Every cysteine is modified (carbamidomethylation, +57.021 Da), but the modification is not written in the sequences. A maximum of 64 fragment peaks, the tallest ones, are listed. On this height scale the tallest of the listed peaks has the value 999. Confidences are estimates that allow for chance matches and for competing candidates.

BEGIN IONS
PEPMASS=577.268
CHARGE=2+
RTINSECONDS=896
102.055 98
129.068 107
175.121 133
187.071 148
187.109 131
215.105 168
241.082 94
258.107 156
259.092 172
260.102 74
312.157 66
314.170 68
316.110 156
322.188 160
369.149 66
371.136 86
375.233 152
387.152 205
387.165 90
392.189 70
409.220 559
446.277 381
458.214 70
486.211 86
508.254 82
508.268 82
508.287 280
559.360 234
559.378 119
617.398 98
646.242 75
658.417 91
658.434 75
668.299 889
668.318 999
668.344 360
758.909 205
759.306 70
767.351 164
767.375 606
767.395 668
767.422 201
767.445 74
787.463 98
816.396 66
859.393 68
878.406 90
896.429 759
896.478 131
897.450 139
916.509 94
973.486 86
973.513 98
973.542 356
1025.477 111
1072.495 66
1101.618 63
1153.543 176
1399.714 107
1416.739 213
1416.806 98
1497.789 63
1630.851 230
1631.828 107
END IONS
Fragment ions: y1 = 175.12; y2 = 322.19; y3 = 409.22; y4 = 508.29; y5 = 668.32; y6 = 767.40; y7 = 896.43; y8 = 1025.48; b2 = 129.07; b3 = 258.11; b4 = 387.15; b5 = 486.21; b6 = 646.24; y3-NH3 = 392.19; y7-H2O = 878.41; imm. E = 102.06
Assignment: AGEEVCVSFR
Posterior probability: 0.99
Alternatives: n/a
Modified residues: only the fixed ones
Backbone bonds with an ion: 8 of 9
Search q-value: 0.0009
Observed mass: 1152.521 Da
Order not shown by the fragments: A1-G2

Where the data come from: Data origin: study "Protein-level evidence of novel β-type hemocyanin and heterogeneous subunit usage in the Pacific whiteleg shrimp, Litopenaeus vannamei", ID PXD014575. Biological source: Penaeus vannamei. Experimental condition: material: hemolymph. Protein cleavage by trypsin. The instrument used was TripleTOF 5600.